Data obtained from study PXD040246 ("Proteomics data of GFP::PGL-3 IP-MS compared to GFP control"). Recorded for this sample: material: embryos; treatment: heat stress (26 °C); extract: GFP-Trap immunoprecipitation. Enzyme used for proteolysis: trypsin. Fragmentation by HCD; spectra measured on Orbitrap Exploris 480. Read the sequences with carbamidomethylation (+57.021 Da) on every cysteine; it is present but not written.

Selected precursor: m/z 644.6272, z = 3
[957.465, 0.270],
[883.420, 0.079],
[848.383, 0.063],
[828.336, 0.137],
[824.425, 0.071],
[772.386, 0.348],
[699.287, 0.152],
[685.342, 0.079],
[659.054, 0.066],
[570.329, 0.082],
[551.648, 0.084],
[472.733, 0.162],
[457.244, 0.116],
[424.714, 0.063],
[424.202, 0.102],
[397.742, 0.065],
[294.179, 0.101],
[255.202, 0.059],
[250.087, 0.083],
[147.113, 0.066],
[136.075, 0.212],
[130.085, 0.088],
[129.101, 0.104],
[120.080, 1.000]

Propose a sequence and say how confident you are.
NPDSVADEFGQSDLYFK
Match confidence: 99%
Competing matches: none found

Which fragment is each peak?
immonium F = 120.08, y1-H2O = 129.10, y1-NH3 = 130.09, immonium Y = 136.08, y1 = 147.11, y2 = 294.18, y3 = 457.24, y4 = 570.33, y5 = 685.34, b7 = 699.29, y6 = 772.39, b8 = 828.34, y7-NH3 = 883.42, y8 = 957.47